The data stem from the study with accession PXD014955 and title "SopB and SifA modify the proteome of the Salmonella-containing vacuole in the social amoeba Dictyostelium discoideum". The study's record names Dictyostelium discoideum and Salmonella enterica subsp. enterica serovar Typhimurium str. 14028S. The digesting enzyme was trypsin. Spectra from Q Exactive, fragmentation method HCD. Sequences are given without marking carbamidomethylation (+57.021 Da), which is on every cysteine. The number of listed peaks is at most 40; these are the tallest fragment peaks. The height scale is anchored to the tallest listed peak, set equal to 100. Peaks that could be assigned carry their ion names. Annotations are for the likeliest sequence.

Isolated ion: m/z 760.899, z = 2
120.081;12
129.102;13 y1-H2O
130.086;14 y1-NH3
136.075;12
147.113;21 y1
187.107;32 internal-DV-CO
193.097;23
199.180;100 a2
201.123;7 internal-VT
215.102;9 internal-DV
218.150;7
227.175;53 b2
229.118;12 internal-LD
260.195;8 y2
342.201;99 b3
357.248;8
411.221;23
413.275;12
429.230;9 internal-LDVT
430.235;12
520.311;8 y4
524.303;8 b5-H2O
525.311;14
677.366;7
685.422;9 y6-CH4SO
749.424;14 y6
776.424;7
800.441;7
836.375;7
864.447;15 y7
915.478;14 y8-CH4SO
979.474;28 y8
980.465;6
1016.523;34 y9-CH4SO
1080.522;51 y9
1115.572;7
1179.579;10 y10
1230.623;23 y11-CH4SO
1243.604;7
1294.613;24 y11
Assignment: LLDVTDDTQM[+15.9949]IIK - 99%
PTMs: oxidation on M10
Chemical formula: C65H113N15O24S
Calculated mass: 1519.7804 Da
Bond coverage: 9 of 12
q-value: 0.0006
Protein's organism: Dictyostelium discoideum